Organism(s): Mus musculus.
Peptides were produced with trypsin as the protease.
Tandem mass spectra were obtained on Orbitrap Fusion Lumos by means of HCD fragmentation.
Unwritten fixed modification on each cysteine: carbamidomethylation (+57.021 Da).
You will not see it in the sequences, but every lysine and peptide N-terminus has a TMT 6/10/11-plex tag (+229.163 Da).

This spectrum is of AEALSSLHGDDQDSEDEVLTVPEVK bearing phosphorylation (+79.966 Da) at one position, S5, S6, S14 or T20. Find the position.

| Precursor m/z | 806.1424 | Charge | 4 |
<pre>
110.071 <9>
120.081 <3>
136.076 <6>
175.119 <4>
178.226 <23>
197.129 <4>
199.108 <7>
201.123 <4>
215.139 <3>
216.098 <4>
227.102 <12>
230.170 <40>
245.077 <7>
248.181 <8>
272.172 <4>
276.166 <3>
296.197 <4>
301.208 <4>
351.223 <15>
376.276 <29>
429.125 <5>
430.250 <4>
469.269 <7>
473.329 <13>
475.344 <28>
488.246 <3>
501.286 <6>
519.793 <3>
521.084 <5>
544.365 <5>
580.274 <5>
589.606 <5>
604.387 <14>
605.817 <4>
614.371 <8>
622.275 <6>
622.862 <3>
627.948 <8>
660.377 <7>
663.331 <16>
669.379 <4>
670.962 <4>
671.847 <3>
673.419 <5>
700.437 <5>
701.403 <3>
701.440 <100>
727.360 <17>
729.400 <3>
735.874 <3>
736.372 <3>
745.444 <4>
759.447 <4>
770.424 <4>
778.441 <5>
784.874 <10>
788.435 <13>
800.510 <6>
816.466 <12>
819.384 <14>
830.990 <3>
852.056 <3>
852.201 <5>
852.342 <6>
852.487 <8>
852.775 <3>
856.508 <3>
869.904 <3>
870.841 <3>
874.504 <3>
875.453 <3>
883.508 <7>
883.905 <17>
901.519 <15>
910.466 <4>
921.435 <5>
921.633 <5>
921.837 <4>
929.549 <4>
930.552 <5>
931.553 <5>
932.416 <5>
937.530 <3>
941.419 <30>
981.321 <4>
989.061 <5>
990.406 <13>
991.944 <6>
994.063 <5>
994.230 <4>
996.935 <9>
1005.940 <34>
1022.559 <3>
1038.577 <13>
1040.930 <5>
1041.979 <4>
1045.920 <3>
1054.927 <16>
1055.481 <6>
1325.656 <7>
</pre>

AEALSSLHGDDQDS[Phospho]EDEVLTVPEVK, with S14 as the site. S14 fits b(16)(2+) at 990.406 and b(17)(2+) at 1054.927; the alternative, T20, fails to. Placement on S14 fits b(11)(2+) at 663.331, b(12)(2+) at 727.360 and b(7) at 901.519; placement on S6 does not. The modification must be on S14, not on S5, to fit b(11)(2+) at 663.331, b(12)(2+) at 727.360 and b(7) at 901.519.

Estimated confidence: secure
Assignments:
110.07,H immonium
197.13,int(VP)
199.11,int(PE-28)
201.12,int(LS)
215.14,int(LT)
227.10,int(PE)
230.17,intact tag
245.08,int(ED)
301.21,b(1)
351.22,y(4)(2+)
376.28,y(1)
430.25,b(2)
475.34,y(2)
501.29,b(3)
519.79,b(8)(2+)
604.39,y(3)
605.82,b(10)(2+)
614.37,b(4)
663.33,b(11)(2+)
701.40,b(5)
701.44,y(4)
727.36,b(12)(2+)
770.42,b(6)-18
784.87,b(13)(2+)
788.44,b(6)
800.51,y(5)
819.38,b(14)-98(2+)
883.51,b(7)-18
883.91,b(15)-98(2+)
901.52,b(7)
941.42,b(16)-98(2+)
990.41,b(16)(2+)
1005.94,b(17)-98(2+)
1038.58,b(8)
1045.92,b(17)-18(2+)
1054.93,b(17)(2+)
1055.48,b(18)-98(2+)
1325.66,b(11)
Probable second peptide in the scan: ISTEVGITNVDLSTVDKDQSIAPK (4+, m/z 805.21): y(2) 473.33, y(3) 544.37, b(4) 660.38, b(5) 759.45, b(6) 816.47, b(7) 929.55